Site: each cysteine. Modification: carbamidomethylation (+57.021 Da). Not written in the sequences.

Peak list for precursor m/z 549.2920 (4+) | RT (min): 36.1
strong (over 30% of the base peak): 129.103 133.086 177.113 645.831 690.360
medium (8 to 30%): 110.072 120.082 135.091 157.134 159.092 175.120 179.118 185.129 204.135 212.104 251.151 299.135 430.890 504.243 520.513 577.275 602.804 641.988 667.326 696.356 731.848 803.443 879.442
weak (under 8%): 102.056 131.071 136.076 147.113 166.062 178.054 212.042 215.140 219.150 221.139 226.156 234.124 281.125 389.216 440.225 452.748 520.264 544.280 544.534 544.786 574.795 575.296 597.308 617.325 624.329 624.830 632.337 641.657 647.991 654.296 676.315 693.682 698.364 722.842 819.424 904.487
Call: QRYEILTPNSIPKGFMDGK
ID confidence: secure, 99%
Could also be: none found
Calculated monoisotopic mass: 2193.1252 Da; Backbone bonds with an ion: 9 of 18; Protein match: Myosin-9 (MYH9, P35579); Precursor neutral mass: 2193.139 Da
Peak identities:
Imm-E 102.056
Imm-F 120.082
y1-H2O 129.103
Imm-Y 136.076
y1 147.113
y2 204.135
internal-PNS-H2O 281.125
internal-PNS 299.135
y12(3+) 430.890
y8(2+) 440.225
b7(2+) 452.748
parent-H2O(4+) 544.786
b4 577.275
y11(2+) 597.308
y12(2+) 645.831
y6 654.296
internal-PKGFMD 676.315
b5 690.360
y13(2+) 696.356
b12-NH3(2+) 698.364
b6 803.443
y8 879.442
b7 904.487

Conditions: This one is from Homo sapiens. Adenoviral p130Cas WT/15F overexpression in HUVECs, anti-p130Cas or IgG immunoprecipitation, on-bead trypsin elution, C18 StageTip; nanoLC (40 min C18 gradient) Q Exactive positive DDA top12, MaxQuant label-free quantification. Experimental condition: strain: HUVEC; material: endothelial cell lysate immunoprecipitate; treatment: VEGF; time: 10 min; extract: control IP (mouse IgG); method: nanoLC-MS/MS Q Exactive, label-free DDA. Digestion was done with trypsin. Precursors were fragmented using HCD.